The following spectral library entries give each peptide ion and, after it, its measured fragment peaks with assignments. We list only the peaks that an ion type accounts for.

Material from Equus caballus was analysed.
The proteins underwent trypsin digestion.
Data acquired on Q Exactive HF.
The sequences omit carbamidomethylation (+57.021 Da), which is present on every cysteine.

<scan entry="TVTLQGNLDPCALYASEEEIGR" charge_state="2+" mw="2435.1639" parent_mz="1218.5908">
<mz>173.129 175.119 187.144 201.124 215.140 232.141 284.161 302.172 345.225 474.271 819.391 890.419 1053.483 1494.693 1609.704 1610.713 1893.865</mz>
<height>9.4 9.9 6.5 11.6 9.5 12.2 14.0 11.1 6.3 8.7 8.1 9.0 27.6 100.0 8.6 9.9 7.9</height>
<ion>"a2" "y1" "int TL-28" "b2" "int TL" "y2" "b3-18" "b3" "y3" "y4" "y7" "y8" "y9" "y13" "y14" "y14 13C" "y17"</ion>
</scan>
Match confidence: 99%

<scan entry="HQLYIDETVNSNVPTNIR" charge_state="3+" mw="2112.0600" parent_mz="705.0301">
<mz>136.076 158.093 173.129 175.120 186.124 201.123 202.083 214.120 216.099 229.119 245.077 249.099 266.127 288.204 295.141 301.153 313.152 361.199 379.210 402.248 503.293 514.278 542.273 582.335 583.323 600.348 655.360 699.416 770.385 813.458 899.431 900.490 982.464 997.509 1000.474 1014.537</mz>
<height>15.0 3.1 9.9 20.9 3.2 6.7 24.6 3.8 3.4 4.7 4.5 9.5 17.6 5.2 5.3 3.0 5.7 5.2 9.6 3.0 9.4 3.8 21.1 3.2 4.9 100.0 18.3 16.7 17.3 15.6 17.7 12.6 18.7 13.1 9.6 31.6</height>
<ion>"Imm-Y" "y1-17" "int TV-28" "y1" "int VN-28" "int TV" "int NS" "int VN" "int TN" "int ID" "int DE" "b2-17" "b2" "y2" "int PTN-18" "int VNS" "int PTN" "b3-18" "b3" "y3" "y4" "a4" "b4" "y5-18" "y5-17" "y5" "b5" "y6" "b6" "y7" "b7" "y8" "b8-18" "y9-17" "b8" "y9"</ion>
</scan>
Match confidence: 99%

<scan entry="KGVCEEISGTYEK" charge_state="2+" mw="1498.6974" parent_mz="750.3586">
<mz>130.087 133.043 136.076 147.113 169.097 186.124 258.145 265.119 267.182 276.155 285.193 317.130 419.122 597.289 684.318 703.303 788.399 797.405 816.394 1055.487 1215.520 1371.616</mz>
<height>38.6 10.6 100.0 46.2 9.4 9.6 44.2 8.8 9.2 11.8 11.8 8.8 13.0 19.5 31.4 13.1 11.9 9.5 13.6 12.8 14.4 12.8</height>
<ion>"y1-17" "Imm-C(cam)" "Imm-Y" "y1" "b2-17" "b2" "y2-18" "int TY" "b3-18" "y2" "b3" "int GVC" "int CEE" "y5" "y6" "b6" "a7" "y7" "b7" "y9" "y10" "y12"</ion>
</scan>
Match confidence: 99%

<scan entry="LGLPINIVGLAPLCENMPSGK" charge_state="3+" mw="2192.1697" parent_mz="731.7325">
<mz>130.087 133.043 143.119 147.113 171.113 186.124 204.135 270.182 291.167 325.188 370.209 371.175 388.220 404.124 438.272 500.220 519.261 591.354 594.365 608.379 614.259 721.465 745.303 762.346 877.548 922.381 1035.465 1132.512</mz>
<height>16.6 15.6 24.8 24.5 20.0 5.2 19.3 5.5 21.4 55.1 14.6 6.3 100.0 21.3 27.0 14.4 13.9 5.6 6.3 8.7 17.1 12.0 14.7 8.6 13.5 36.9 15.1 25.0</height>
<ion>"y1-17" "Imm-C(cam)" "a2" "y1" "b2" "y2-18" "y2" "int IVG" "y3" "int PIN" "y4-18" "int PLC" "y4" "int CEN" "int LPIN" "int PLCE" "y5" "b6-17" "int PINIVG" "b6" "int PLCEN" "b7" "int PLCENM" "y7" "b9" "y8" "y9" "y10"</ion>
</scan>
Match confidence: 99%

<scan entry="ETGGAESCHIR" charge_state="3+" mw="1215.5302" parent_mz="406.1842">
<mz>175.119 186.088 213.087 270.109 288.203 336.666 425.263 585.293 672.324 783.357 801.365</mz>
<height>44.9 17.0 18.5 8.2 52.9 19.1 50.8 33.2 100.0 9.7 30.7</height>
<ion>"y1" "int GGA" "b2-18" "b3-18" "y2" "y5^2" "y3" "y4" "y5" "y6-18" "y6"</ion>
</scan>
Match confidence: 99%